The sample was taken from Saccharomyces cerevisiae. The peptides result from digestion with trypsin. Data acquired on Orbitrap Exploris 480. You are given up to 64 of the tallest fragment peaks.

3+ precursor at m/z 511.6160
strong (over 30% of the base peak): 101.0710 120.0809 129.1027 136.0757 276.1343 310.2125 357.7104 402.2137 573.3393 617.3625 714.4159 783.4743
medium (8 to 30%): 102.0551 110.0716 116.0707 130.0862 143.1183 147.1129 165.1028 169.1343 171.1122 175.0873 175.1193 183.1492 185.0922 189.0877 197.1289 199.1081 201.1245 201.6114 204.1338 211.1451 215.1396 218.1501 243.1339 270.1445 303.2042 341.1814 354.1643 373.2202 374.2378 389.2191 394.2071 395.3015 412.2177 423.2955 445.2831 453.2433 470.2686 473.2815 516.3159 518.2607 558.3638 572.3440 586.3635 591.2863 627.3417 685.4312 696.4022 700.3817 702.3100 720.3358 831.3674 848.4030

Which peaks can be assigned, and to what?
y1 +K (147.11); y2 +G (204.13); y3 +V (303.20); y4 +A (374.24); y5 +A (445.28); y6 +A (516.32); y7 +T (617.36); y8 +P (714.42); y8²⁺ (357.71); b2 +FQ (276.13); b3 +L (389.22); b4 +E (518.26); y1-H2O (129.10); y1-NH3 (130.09); y8-H2O (696.40); internal PTA (270.14); internal PTAA (341.18); internal PTAAA (412.22); Q immonium (101.07); E immonium (102.06); F immonium (120.08)

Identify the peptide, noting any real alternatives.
{"FQLEVTTPTAAAVGK": 0.99}

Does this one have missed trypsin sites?
No missed cleavages.

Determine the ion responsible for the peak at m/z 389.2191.
The peak at m/z 389.2191 belongs to b3, i.e. the first 3 residues (FQL), charge 1+.